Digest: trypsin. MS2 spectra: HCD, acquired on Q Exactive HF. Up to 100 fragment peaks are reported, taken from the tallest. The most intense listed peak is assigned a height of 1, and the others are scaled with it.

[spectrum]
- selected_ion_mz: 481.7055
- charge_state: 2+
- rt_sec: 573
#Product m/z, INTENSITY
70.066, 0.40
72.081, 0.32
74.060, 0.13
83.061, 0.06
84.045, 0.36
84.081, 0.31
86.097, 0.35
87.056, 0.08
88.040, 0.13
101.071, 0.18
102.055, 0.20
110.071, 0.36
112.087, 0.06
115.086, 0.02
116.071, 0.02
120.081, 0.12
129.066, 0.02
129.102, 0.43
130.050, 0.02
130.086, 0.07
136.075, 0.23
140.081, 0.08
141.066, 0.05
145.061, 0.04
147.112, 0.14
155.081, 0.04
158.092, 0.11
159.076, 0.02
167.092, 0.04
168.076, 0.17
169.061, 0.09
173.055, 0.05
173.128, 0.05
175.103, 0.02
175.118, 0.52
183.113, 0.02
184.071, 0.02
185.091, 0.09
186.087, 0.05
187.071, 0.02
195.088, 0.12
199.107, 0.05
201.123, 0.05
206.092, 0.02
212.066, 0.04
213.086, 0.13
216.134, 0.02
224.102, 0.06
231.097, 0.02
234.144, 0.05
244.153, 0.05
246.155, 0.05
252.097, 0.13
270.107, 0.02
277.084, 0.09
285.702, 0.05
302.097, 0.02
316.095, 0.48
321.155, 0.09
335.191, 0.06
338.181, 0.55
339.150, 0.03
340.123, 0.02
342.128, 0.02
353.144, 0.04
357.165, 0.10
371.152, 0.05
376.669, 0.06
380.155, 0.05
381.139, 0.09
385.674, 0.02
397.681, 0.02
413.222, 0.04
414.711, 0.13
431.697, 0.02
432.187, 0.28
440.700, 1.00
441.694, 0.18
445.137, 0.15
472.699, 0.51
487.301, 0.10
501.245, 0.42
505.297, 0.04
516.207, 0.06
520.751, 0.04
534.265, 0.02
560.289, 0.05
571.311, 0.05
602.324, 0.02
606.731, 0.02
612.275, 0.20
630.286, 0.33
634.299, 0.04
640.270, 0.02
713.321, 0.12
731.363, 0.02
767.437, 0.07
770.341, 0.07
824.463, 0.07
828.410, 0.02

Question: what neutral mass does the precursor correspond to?
961.396 Da, calculated as (m/z − 1.00728) × 2.

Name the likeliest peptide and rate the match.
QGM(ox)EYYR 99%

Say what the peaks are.
y1 175.118 | y2 338.181 | y3 501.245 | y4 630.286 | b2 186.087 | y2-17 321.155 | y4-18 612.275 | y5-64 713.321 | y5-18^2 380.155 | y6-64 770.341 | b2-18 168.076 | b2-17 169.061 | b3-17 316.095 | b4-17 445.137 | a1 101.071 | a2 158.092 | p-18^2 472.699 | imm(E-18) 84.045 | imm(E) 102.055 | imm(R-17) 112.087 | imm(Y) 136.075

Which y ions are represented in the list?
y1, y2, y3 and y4.

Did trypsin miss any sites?
None.